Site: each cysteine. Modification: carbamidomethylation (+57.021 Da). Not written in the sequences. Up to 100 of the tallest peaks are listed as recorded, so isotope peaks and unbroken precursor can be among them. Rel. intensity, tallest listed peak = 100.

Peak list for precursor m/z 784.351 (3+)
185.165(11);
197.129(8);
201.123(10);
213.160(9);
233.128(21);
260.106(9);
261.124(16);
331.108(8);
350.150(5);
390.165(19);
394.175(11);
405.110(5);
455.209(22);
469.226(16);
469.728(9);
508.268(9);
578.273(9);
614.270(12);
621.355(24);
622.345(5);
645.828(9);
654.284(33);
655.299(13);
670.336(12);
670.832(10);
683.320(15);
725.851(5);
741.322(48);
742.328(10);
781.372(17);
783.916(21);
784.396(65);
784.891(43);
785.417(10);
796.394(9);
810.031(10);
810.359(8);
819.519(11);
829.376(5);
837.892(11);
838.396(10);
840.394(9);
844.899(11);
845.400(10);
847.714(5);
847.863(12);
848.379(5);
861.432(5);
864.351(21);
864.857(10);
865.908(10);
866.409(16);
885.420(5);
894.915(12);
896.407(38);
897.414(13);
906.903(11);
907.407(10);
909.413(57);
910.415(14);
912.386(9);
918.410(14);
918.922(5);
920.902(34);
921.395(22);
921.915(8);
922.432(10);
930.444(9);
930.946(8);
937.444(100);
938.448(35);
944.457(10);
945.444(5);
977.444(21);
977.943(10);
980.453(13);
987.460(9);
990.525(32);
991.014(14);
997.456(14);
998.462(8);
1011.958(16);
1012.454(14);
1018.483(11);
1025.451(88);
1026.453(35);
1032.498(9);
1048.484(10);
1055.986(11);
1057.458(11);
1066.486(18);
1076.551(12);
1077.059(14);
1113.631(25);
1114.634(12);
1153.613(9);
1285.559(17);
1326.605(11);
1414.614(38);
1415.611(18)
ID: RGFFICDQ[Deamidated]PYEPVSPYSCK
Est. probability: 90%
Runners-up: none close
Formula: C106H151N25O32S2
Theoretical neutral mass: 2350.0398 Da
Cleavages seen: 11 of 18
From protein: Bifunctional glutamate/proline--tRNA ligase (EPRS1, P07814)
Protein positions: 675-693
Protein's organism: Homo sapiens
Measured neutral mass: 2350.031 Da
Order taken from the database: R1-F4, P9-Y10, P15-Y16, S17-K19
Peak annotations: y(3) = 394.175; y(5) = 654.284; y(6) = 741.322; y(7) = 840.394; y(8) = 937.444; y(8) 2+ = 469.226; y(9) = 1066.486; y(11) = 1326.605; b(4) = 508.268; b(5) = 621.355; b(6) = 781.372; b(7) = 896.407; b(8) = 1025.451; b(10) = 1285.559; b(11) = 1414.614; y(9)-H2O = 1048.484; y(11)-NH3 2+ = 655.299; a(8) = 997.456; internal Q[Deamidated]PY = 390.165; internal CDQ[Deamidated] = 405.110; y(8) 2+ 13C = 469.728; y(6) 13C = 742.328; b(7) 13C = 897.414; y(8) 13C = 938.448; a(8) 13C = 998.462; b(8) 13C = 1026.453; b(11) 13C = 1415.611

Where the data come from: Sample: Homo sapiens. Protease: trypsin. Fragmentation was done with HCD.